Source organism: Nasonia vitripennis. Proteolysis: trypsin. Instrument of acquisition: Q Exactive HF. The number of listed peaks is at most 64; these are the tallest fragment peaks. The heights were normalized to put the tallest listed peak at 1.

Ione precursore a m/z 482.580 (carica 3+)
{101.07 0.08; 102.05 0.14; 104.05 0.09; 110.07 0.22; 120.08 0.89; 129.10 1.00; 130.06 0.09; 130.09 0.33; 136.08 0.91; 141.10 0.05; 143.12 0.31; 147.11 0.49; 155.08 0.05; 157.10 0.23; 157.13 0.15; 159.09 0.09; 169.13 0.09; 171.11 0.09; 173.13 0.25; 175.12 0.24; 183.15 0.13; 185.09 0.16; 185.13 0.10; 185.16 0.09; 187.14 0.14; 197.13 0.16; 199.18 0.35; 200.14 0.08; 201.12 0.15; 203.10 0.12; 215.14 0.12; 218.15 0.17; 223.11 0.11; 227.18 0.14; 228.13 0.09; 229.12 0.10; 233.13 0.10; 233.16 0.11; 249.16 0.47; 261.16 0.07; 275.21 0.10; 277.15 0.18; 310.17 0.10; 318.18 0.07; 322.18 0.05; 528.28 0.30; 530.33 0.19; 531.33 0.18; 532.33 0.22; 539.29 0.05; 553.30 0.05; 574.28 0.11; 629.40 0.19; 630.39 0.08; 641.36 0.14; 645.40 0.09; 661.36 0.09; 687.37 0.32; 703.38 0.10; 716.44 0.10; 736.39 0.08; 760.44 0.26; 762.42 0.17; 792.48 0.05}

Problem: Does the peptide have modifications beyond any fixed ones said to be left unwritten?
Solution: None.

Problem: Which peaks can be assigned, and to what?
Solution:
ion	m/z
y1+ +K	147.11
y2+ +K	275.21
y4+ +AW	532.33
y5+ +E	661.36
y6+ +T	762.42
b2+ +SP	185.09
y1-H2O+	129.10
y1-NH3+	130.09
y5-H2O++	322.18
a2+	157.10
imm(E)	102.05
imm(W)	159.09

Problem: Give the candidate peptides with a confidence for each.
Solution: SPLDEAATEAWKK (confidence 99%)

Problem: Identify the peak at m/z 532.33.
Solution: Ion: y4+. m/z: 532.33. Corresponds to the last 4 residues (AWKK), charge 1+.

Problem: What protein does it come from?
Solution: Myb-binding protein 1A (100119447, A0A7M7G421), residues 513 to 525.